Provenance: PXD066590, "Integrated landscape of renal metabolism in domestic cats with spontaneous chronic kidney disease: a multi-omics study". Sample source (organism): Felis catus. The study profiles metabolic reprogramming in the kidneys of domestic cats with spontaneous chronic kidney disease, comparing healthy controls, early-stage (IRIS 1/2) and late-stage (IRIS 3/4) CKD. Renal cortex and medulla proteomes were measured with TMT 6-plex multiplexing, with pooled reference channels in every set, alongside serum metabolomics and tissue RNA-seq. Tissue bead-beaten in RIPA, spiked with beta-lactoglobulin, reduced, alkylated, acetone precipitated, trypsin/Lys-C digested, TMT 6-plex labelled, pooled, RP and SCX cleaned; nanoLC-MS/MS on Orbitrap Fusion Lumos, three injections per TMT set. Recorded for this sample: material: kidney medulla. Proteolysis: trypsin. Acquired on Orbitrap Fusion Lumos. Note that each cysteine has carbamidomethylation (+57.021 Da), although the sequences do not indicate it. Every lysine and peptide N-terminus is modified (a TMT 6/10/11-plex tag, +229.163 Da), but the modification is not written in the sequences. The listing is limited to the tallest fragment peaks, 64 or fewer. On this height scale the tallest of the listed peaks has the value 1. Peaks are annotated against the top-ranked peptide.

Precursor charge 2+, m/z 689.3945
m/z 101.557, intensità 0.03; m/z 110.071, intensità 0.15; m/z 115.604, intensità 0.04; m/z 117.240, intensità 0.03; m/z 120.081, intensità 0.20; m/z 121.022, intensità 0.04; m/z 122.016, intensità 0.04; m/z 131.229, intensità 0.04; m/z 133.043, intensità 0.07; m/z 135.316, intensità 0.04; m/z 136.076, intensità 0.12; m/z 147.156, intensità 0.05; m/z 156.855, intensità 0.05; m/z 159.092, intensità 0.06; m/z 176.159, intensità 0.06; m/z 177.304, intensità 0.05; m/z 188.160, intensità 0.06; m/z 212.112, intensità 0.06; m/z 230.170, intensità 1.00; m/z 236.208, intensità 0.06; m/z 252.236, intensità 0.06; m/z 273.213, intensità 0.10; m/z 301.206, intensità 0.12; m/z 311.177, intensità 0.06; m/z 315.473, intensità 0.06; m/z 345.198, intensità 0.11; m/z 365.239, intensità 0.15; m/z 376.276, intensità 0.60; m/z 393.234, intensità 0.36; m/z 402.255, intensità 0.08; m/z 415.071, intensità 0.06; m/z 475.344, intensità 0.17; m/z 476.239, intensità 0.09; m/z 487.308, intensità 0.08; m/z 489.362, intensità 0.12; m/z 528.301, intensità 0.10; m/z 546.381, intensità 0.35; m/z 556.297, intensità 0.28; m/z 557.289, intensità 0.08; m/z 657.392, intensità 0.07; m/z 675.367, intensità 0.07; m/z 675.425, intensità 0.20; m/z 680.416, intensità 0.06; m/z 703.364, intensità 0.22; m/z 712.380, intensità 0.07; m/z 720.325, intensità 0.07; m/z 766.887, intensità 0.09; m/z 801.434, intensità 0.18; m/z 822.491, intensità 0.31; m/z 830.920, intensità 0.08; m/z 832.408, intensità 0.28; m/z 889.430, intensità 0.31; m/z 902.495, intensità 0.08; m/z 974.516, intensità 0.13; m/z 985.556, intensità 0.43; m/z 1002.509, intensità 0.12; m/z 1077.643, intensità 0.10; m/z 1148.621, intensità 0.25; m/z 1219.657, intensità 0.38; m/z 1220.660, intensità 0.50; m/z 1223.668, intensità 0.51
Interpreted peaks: {"y1": 376.276, "y2": 489.362, "y3": 546.381, "y4": 675.425, "y5": 822.491, "y6": 985.556, "b1": 393.234, "b2": 556.297, "b3": 703.364, "b4": 832.408, "b5": 889.430, "b6": 1002.509, "a1": 365.239, "a2": 528.301, "a3": 675.367, "a6": 974.516, "immonium F": 120.081, "immonium Y": 136.076, "intact tag": 230.170}
Likeliest peptide: YYFEGIK [very strong, 99%]
Modifications: only the fixed ones
Molecular formula: C62[13C]8H102N10[15N]2O16
Monoisotopic mass: 1376.7746 Da
Share of listed intensity explained: 55%
From protein: Activator of Hsp90 ATPase AHSA1-like N-terminal domain-containing protein (AHSA1, A0ABI7ZSU1)
Observed mass: 1376.774 Da